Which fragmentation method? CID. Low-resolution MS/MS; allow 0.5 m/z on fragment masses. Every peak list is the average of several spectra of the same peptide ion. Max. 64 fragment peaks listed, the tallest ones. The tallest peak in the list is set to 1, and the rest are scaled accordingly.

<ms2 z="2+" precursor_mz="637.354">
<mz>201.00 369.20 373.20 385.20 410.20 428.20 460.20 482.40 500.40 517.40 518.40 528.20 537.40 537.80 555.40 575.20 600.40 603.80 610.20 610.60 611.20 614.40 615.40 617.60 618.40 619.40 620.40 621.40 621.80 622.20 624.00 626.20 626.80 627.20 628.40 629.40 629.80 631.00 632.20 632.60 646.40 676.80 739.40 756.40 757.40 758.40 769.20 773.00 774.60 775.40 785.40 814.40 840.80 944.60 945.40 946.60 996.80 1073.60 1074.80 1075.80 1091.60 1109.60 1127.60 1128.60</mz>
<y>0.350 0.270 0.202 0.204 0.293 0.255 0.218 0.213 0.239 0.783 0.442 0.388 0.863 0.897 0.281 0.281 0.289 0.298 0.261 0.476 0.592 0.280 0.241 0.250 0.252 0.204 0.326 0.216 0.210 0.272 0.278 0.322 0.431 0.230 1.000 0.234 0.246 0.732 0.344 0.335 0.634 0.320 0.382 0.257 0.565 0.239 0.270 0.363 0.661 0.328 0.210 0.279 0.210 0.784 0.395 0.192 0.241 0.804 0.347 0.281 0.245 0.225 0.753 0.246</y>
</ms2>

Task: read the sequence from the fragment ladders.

The precursor's neutral mass is 1272.693 Da, given m/z 637.354 and charge 2+.

y series, read from the C-terminus, beginning at water plus a proton (19.018):
y 373.20: +354.18 = a gap that this step does not resolve
y 460.20: +87.00 = S
y 517.40: +57.20 = G
y 646.40: +129.00 = E
y 774.60: +128.20 = K/Q
y 944.60: +170.00 = a gap, perhaps A + V, or G + L/I
y 1073.60: +129.00 = E
Remaining mass between the last y ion and MH+: 200.10 = a gap, perhaps A + E, or C + P, or L/I + S, or T + V

From the N-terminus, the b series, with one proton (1.007) as its origin:
b2 201.00: +199.99 = a gap, perhaps A + E, or C + P, or L/I + S, or T + V
b 757.40: +556.40 = a gap that this step does not resolve
b 814.40: +57.00 = G
b 1127.60: +313.20 = a gap that this step does not resolve
End of the b ladder to MH+ - H2O: 128.09 = K/Q

Joining the ladders at b 1127.60 and y 373.20: 226.09 = a gap, perhaps E + P, or L/I + L/I

The steps fix [gap 199.99]E[gap 170.00](K/Q)EGS[gap 226.09](K/Q), where a mass stands for residues that they leave open.

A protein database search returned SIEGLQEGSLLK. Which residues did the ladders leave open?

199.99 = SI (calculated 200.116)
170.00 = GL (calculated 170.106)
226.09 = LL (calculated 226.168)
Total: 1272.693 Da calculated, 1272.693 Da from the precursor.

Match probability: 99%
Explained peaks: 201.00 [b2], 369.20 [b4-H2O], 373.20 [y3], 460.20 [y4], 500.40 [b5 or y5-NH3], 517.40 [y5], 537.40 [y10++], 600.40 [a6], 646.40 [y6], 739.40 [b7-H2O], 756.40 [y7-H2O], 757.40 [b7], 758.40 [b7 13C], 774.60 [y7], 775.40 [y7 13C], 814.40 [b8], 944.60 [y9], 945.40 [y9 13C], 1073.60 [y10], 1109.60 [b11-H2O], 1127.60 [b11], 1128.60 [b11 13C]